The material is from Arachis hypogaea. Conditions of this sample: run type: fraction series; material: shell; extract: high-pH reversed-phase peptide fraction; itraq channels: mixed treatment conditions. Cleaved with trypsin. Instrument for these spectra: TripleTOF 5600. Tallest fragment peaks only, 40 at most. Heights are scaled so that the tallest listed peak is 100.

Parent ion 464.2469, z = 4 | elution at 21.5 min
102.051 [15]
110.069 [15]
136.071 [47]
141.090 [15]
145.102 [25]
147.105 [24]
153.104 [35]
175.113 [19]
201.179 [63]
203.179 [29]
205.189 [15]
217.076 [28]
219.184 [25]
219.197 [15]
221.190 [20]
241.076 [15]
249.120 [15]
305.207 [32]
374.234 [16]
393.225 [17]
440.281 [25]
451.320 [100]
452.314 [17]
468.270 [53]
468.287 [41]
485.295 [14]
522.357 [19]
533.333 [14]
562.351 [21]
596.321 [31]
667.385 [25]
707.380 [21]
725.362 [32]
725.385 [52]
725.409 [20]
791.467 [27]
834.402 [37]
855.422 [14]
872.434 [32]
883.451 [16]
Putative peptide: (itraq8)-YQEFVTDSEK(itraq8) (confidence 99%)
Modifications: an iTRAQ 8-plex tag on the N-terminus and an iTRAQ 8-plex tag on K10
Monoisotopic mass: 1852.9668 Da
Explained intensity: 35%
Backbone bonds with an ion: 7 of 9
Species: Arachis hypogaea
Measured neutral mass: 1852.958 Da
Ions assigned:
102.051 [15] "none"
110.069 [15] "none"
136.071 [47] "none"
141.090 [15] "none"
145.102 [25] "none"
147.105 [24] "none"
153.104 [35] "none"
175.113 [19] "none"
201.179 [63] "none"
203.179 [29] "none"
205.189 [15] "none"
217.076 [28] "none"
219.184 [25] "none"
219.197 [15] "none"
221.190 [20] "none"
241.076 [15] "none"
249.120 [15] "none"
305.207 [32] "intact tag"
374.234 [16] "none"
393.225 [17] "none"
440.281 [25] "a1"
451.320 [100] "y1"
452.314 [17] "none"
468.270 [53] "b1"
468.287 [41] "none"
485.295 [14] "none"
522.357 [19] "none"
533.333 [14] "none"
562.351 [21] "y2-H2O"
596.321 [31] "b2"
667.385 [25] "y3"
707.380 [21] "none"
725.362 [32] "b3"
725.385 [52] "none"
725.409 [20] "none"
791.467 [27] "none"
834.402 [37] "none"
855.422 [14] "b4-NH3"
872.434 [32] "b4"
883.451 [16] "y5"